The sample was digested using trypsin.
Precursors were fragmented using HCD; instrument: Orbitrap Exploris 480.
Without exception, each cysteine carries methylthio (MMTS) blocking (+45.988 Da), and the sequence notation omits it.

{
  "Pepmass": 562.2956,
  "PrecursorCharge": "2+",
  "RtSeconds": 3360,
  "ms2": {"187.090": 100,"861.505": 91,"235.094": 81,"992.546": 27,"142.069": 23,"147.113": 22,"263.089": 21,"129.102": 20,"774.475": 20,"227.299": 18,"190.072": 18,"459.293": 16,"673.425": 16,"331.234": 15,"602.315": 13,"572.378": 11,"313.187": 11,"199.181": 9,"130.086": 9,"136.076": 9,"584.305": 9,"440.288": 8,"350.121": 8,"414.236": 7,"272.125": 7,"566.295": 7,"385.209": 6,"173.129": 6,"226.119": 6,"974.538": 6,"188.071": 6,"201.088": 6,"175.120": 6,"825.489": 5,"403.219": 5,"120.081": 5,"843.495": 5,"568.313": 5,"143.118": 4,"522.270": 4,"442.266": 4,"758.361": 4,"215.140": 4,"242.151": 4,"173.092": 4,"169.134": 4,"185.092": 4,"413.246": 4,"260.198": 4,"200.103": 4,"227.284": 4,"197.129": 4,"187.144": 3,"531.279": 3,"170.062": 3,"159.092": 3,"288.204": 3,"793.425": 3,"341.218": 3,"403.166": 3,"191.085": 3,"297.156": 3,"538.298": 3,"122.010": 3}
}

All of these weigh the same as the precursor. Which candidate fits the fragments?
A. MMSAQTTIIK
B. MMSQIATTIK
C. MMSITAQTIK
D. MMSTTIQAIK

The answer is D, MMSTTIQAIK. b and y ions with a match: 7 for A, 7 for B, 7 for C and 11 for D.

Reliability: very strong, 99%
Annotation: y1 at 147.11, y2 at 260.20, y3 at 331.23, y4 at 459.29, y5 at 572.38, y6 at 673.43, y7 at 774.48, y8 at 861.51, y9 at 992.55, b2 at 263.09, b3 at 350.12, y1-H2O at 129.10, y1-NH3 at 130.09, y4-NH3 at 442.27, y8-H2O at 843.50, y9-H2O at 974.54, a2 at 235.09, internal TI-CO at 187.14, internal TI-H2O at 197.13, internal QA at 200.10, internal TI at 215.14, internal IQ at 242.15, internal IQA at 313.19, internal STTI at 403.22, internal TIQA at 414.24